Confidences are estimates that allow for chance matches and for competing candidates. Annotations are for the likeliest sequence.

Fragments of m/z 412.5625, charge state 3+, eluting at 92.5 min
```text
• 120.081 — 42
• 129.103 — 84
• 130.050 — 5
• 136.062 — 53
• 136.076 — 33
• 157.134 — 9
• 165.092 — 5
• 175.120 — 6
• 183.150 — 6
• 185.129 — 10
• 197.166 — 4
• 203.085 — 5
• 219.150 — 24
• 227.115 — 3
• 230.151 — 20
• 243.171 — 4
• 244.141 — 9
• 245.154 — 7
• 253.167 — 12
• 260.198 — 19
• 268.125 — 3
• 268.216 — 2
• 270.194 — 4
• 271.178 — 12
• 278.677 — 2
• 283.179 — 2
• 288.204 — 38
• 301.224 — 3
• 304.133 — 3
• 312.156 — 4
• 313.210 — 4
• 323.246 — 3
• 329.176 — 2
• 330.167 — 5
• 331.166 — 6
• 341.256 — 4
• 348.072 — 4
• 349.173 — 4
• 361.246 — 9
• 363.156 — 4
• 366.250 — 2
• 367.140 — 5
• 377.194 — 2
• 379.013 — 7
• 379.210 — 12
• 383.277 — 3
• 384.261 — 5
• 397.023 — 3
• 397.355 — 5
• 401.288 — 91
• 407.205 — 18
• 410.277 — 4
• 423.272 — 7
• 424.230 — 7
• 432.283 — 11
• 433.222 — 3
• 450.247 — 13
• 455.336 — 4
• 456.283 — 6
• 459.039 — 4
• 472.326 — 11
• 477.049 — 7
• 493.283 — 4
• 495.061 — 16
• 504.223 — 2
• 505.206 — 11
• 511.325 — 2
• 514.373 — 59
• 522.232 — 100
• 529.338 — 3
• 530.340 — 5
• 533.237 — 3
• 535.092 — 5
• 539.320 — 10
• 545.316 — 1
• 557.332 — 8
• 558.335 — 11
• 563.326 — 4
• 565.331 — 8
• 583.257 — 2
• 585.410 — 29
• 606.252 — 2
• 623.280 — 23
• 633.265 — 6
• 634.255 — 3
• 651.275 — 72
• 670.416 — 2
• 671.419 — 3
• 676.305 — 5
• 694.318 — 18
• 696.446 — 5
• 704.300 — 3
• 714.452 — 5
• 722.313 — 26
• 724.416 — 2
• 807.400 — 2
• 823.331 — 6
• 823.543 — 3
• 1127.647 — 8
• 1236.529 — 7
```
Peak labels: 136.076 Y immonium, 157.134 AI-28 internal, 185.129 AI internal, 227.115 b2-17, 244.141 b2, 270.194 y2-18, 271.178 y2-17, 288.204 y2, 379.210 a3, 383.277 y3-18, 384.261 y3-17, 401.288 y3, 407.205 b3, 504.223 b4-18, 505.206 b4-17, 514.373 y4, 522.232 b4, 585.410 y5, 623.280 a5, 633.265 b5-18, 634.255 b5-17, 651.275 b5, 694.318 a6, 696.446 y6-18, 704.300 b6-18, 714.452 y6, 722.313 b6
Peptide call: RSYDEAILRL (prob. 99%)
Molecular formula: C54H90N16O17
Precursor mass error: -1.1 ppm
Matched intensity: 51%
Cleavages seen: 7 of 9
Protein match: Butyrophilin subfamily 2 member A2 (BTN2A2, Q8WVV5)
Taxon: Homo sapiens
Order not shown by the fragments: R1-S2, R9-L10
Probable second peptide in the scan: KVLDTIMATKL, charge 3, m/z 411.58; its peaks: 260.198 y2, 341.256 b3, 361.246 y3, 432.283 y4, 456.283 b4, 557.332 b5, 563.326 y5, 670.416 b6

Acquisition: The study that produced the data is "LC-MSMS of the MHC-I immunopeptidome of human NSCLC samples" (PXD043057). This one is from Homo sapiens. Experimental condition: material: lung tumor tissue; clinical group: non-small cell lung carcinoma; extract: MHC class I immunoprecipitation (W6/32), eluted peptides. Which protease was used? None; the peptides were measured undigested. Source instrument: orbitrap.